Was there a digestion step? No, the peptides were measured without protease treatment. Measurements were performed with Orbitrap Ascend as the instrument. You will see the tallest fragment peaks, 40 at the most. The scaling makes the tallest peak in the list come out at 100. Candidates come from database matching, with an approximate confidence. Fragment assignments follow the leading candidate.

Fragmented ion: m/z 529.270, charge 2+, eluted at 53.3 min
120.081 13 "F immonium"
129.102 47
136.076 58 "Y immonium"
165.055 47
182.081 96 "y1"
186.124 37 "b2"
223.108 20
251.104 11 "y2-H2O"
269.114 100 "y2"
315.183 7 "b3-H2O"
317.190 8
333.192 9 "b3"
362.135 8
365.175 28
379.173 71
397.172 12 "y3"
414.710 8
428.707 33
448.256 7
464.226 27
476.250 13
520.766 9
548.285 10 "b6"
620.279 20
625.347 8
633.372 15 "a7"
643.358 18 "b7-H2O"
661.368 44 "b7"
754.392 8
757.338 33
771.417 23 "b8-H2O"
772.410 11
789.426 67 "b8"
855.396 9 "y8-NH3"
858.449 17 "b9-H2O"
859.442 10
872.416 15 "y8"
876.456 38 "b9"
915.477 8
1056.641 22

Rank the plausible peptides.
GKFGTGIQSY
Probability: 99%

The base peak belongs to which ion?
m/z 269.114 is due to y2, that is, the last 2 residues (SY), charge 1+.

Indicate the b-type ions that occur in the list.
b2, b3, b6, b7, b8 and b9.

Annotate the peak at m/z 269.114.
m/z 269.114 is due to y2, that is, the last 2 residues (SY), charge 1+.

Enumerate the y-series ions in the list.
y1, y2, y3 and y8.